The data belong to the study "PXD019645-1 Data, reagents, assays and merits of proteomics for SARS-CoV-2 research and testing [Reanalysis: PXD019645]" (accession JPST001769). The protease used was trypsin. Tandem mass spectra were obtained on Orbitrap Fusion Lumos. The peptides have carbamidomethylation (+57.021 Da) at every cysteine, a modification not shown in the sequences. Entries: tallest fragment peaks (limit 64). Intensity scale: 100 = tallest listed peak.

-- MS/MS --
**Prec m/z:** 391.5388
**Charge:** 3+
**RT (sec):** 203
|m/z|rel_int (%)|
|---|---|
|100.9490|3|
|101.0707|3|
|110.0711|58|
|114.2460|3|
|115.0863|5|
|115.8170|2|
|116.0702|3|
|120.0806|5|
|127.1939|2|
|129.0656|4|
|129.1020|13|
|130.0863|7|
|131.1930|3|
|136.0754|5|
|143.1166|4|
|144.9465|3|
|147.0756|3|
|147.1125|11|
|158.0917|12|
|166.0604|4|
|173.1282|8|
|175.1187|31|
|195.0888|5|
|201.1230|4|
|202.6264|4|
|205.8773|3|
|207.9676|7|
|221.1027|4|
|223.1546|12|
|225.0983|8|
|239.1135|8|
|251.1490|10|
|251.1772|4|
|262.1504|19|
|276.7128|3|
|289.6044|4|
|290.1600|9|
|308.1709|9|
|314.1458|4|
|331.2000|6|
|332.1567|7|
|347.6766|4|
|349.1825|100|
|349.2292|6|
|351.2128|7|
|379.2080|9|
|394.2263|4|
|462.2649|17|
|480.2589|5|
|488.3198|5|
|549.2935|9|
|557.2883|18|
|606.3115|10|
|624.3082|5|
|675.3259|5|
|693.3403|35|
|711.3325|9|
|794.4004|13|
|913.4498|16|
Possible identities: {"AGIHTSGSLSSR": 0.99}
Elemental formula: C47H81N17O18
Matched intensity: 71%
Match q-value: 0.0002
Observed mass: 1171.595 Da
Residues the ladder does not order: A1-G2, I3-H4
Peak identities: [(349.1825, "y3"), (110.0711, "imm H"), (693.3403, "y7"), (175.1187, "y1"), (262.1504, "y2"), (462.2649, "y4"), (913.4498, "y9-H2O"), (794.4004, "y8"), (223.1546, "int. IH-CO"), (158.0917, "y1-NH3"), (606.3115, "y6"), (251.1490, "int. IH"), (711.3325, "b8"), (308.1709, "int. GIH"), (379.2080, "b4"), (549.2935, "y5"), (239.1135, "int. HT"), (173.1282, "int. SL-CO"), (332.1567, "y3-NH3"), (351.2128, "a4"), (480.2589, "b5"), (624.3082, "b7"), (129.0656, "b2"), (201.1230, "int. SL"), (221.1027, "int. HT-H2O"), (101.0707, "a2")]